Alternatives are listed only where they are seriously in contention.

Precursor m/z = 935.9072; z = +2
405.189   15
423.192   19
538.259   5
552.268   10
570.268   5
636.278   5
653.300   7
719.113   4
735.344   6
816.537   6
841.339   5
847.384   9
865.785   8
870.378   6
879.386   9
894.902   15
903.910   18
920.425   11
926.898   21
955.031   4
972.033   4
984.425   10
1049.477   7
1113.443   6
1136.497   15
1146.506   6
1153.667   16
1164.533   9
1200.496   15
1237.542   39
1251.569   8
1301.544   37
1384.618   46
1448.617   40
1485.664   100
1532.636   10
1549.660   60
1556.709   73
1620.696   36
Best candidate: [Acetyl]-AHATFTSEGQNM[Oxidation]ESFR, probability 0.99
PTMs: acetylation on the N-terminus and oxidation on M12 | Theoretical neutral mass: 1869.7952 Da | Precursor error: +2.5 ppm | Share of listed intensity explained: 75% | Backbone bonds with an ion: 9 of 15 | Observed mass: 1869.800 Da | Order not fixed by the main ion series: G9-M12, E13-R16
Peaks accounted for:
1485.664 y13-CH4SO
1549.660 y13
1384.618 y12-CH4SO
1448.617 y12
1237.542 y11-CH4SO
1301.544 y11
1620.696 y14
926.898 p-H2O++
423.192 b4
903.910 p-CH4SO++
405.189 b4-H2O
1200.496 y10
1136.497 y10-CH4SO
920.425 y8-CH4SO
1532.636 y13-NH3
984.425 y8
879.386 y15++
847.384 y15-CH4SO++
653.300 b6-H2O
870.378 y15-H2O++
1113.443 y9
735.344 y6-CH4SO
570.268 b5
538.259 y4

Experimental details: Taxon: Arabidopsis thaliana. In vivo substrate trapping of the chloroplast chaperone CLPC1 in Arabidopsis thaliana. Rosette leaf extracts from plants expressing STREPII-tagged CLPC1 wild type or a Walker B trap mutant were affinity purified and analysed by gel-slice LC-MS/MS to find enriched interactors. Recorded for this sample: material: rosette leaf, StrepTactin affinity eluate. Digestion was done with trypsin. Mass spectrometer used: Q Exactive.